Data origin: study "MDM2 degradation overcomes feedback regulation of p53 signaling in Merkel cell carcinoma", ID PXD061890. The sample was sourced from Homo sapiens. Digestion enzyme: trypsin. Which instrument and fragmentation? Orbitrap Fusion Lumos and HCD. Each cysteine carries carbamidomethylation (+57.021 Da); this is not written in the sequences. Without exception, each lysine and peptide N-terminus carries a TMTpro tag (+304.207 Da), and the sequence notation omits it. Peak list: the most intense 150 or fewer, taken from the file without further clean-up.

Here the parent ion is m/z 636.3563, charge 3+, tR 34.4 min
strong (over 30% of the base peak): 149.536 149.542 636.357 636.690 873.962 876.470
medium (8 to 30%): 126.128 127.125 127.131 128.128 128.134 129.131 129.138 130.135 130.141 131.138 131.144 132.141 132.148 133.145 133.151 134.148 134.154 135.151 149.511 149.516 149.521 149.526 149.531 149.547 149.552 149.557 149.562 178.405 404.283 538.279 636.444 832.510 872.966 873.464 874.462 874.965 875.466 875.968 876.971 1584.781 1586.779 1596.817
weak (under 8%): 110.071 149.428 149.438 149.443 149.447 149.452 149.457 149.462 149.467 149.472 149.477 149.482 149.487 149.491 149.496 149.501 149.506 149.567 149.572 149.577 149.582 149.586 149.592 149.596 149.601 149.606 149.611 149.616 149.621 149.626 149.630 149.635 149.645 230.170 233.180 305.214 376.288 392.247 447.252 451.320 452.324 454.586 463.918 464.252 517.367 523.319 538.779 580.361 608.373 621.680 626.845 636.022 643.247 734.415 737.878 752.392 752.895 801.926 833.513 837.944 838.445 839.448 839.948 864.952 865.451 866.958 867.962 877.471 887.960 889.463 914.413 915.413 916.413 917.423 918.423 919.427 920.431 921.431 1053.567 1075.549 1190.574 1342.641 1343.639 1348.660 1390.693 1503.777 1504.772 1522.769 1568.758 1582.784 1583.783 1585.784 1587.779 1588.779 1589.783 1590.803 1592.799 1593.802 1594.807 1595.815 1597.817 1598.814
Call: unidentified
Observed mass: 1906.047 Da